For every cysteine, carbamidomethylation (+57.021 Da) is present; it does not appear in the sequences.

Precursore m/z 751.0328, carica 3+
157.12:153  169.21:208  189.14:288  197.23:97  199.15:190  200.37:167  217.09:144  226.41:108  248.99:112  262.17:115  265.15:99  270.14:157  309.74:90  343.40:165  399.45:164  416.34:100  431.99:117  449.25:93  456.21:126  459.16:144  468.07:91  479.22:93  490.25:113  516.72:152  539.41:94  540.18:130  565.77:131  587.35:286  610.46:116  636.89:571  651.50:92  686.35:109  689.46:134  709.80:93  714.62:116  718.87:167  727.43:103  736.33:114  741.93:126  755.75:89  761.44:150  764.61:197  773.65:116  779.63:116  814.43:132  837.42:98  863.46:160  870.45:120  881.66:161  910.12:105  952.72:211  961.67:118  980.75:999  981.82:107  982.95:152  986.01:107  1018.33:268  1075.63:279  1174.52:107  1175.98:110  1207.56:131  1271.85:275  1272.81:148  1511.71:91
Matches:
1) DTAGAVRPLVPVNM[Oxidation]QCTYDK (confidence 0.99)
Chemical formula: C95H155N27O32S2 | Calculated mass: 2250.0773 Da | Mass error: -0.3 ppm | Matched intensity: 33% | Backbone bonds with an ion: 11 of 19 | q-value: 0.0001 | Neutral mass: 2250.077 Da | Stretches of unproven order: D1-T2, G4-A5, V6-L9, C16-Y18, D19-K20
Labelled peaks:
| m/z | ion |
|---|---|
| 262.17 | y2 |
| 686.35 | y5 |
| 814.43 | y6 |
| 961.67 | y7 |
| 1075.63 | y8 |
| 1174.52 | y9 |
| 1271.85 | y10 |
| 982.95 | y17^2 |
| 1018.33 | y18^2 |
| 416.34 | b5 |
| 881.66 | b9 |
| 980.75 | b10 |
| 539.41 | b11^2 |
| 199.15 | b2-H2O |
| 981.82 | b10 13C |
| 1272.81 | y10 13C |

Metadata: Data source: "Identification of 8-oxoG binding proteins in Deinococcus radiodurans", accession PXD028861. The biological material was derived from Deinococcus radiodurans R1 = ATCC 13939 = DSM 20539. Experimental condition: strain: R1 (ATCC 13939); material: whole-cell lysate; genotype: wild type; treatment: 8-oxoG-modified RNA bait; medium: TGY; time: harvested at OD600 0.8; extract: RNA affinity pull-down eluate. Digestion: trypsin. Acquired with HCD fragmentation. Expect fragment mass errors of up to 0.5 m/z.